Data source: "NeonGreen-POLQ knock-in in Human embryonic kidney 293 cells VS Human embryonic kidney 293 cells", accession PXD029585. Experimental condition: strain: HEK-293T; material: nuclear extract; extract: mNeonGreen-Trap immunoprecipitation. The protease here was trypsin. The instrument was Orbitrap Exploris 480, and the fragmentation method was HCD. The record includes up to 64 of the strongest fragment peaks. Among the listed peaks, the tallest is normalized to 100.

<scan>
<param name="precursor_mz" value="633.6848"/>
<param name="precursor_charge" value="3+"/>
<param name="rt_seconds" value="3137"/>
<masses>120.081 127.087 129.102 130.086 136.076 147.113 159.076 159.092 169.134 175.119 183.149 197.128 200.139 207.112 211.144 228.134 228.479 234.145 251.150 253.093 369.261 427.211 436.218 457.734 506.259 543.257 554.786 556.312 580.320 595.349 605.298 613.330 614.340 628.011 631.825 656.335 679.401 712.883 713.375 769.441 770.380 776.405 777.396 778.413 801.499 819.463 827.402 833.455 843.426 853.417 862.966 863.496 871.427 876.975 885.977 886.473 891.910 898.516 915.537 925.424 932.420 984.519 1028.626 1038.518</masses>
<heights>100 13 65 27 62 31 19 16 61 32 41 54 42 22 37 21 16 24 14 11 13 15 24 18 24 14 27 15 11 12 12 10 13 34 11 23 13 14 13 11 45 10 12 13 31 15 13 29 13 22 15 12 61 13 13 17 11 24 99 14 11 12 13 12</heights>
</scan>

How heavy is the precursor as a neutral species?
The value is 1898.033 Da, the product of (m/z − 1.00728) and 3.

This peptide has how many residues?
The peptide has 17 residues.

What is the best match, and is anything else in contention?
* DAERAINTLNGLRLQSK 99%

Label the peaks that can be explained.
| m/z | ion |
|---|---|
| 147.11 | y1 |
| 234.15 | y2 |
| 801.50 | y7 |
| 915.54 | y8 |
| 1028.63 | y9 |
| 543.26 | b5 |
| 656.34 | b6 |
| 770.38 | b7 |
| 871.43 | b8 |
| 436.22 | b8^2+ |
| 984.52 | b9 |
| 712.88 | b13^2+ |
| 833.46 | b15^2+ |
| 876.98 | b16^2+ |
| 129.10 | y1-18 |
| 130.09 | y1-17 |
| 898.52 | y8-17 |
| 853.42 | b8-18 |
| 427.21 | b8-18^2+ |
| 159.08 | a2 |
| 628.01 | parent-17^3+ |

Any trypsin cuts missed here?
Yes, 2; the enzyme did not cut after R4 and R13.

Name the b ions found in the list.
b5, b6, b7, b8, b9, b13, b15 and b16.

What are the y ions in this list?
y1, y2, y7, y8 and y9.

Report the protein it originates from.
ELAV-like protein 1 (ELAVL1, Q15717), residues 73 to 89.